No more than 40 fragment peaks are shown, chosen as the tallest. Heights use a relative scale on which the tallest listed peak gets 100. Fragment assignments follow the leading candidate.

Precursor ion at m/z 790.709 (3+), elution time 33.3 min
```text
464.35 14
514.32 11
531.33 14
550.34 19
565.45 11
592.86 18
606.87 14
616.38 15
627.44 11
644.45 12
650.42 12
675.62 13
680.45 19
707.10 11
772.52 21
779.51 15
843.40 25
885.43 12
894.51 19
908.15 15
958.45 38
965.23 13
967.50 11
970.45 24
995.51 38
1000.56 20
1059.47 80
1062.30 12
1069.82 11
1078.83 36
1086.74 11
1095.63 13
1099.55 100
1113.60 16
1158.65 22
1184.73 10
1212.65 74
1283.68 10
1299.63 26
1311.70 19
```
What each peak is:
mz,ion
565.45,y5
680.45,y6
843.40,y7
958.45,y8
1059.47,y9
1158.65,y10
1078.83,y19^2
514.32,b5
970.45,b9
1099.55,b10
550.34,b10^2
1212.65,b11
606.87,b11^2
1311.70,b12
707.10,b13^2
627.44,y11-H2O^2
894.51,b16-H2O^2
ID: VDDALRQGDELVTDYDSM[Oxidation]IAK
Match confidence: 99%
Alternative assignments: none in contention
Modified residues: oxidation on M18
Chemical formula: C99H160N26O39S
Backbone bonds with an ion: 10 of 20
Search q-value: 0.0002

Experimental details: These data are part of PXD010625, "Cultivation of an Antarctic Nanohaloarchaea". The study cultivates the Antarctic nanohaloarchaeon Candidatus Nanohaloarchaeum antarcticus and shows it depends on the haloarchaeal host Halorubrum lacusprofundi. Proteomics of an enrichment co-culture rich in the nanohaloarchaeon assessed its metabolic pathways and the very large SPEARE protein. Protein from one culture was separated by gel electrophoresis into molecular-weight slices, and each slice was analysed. Sample details: run type: fraction series; organism: Candidatus Nanohaloarchaeum antarcticus with Halorubrum lacusprofundi (enrichment co-culture); material: cells (whole cell protein extract); extract: SDS-PAGE gel slice, in-gel trypsin digest; fraction: gel slice 95-175 kDa. The protease used was trypsin. The mass spectrometer used for acquisition was Orbitrap Fusion Lumos. MS2 resolution: low (0.5 m/z tolerance).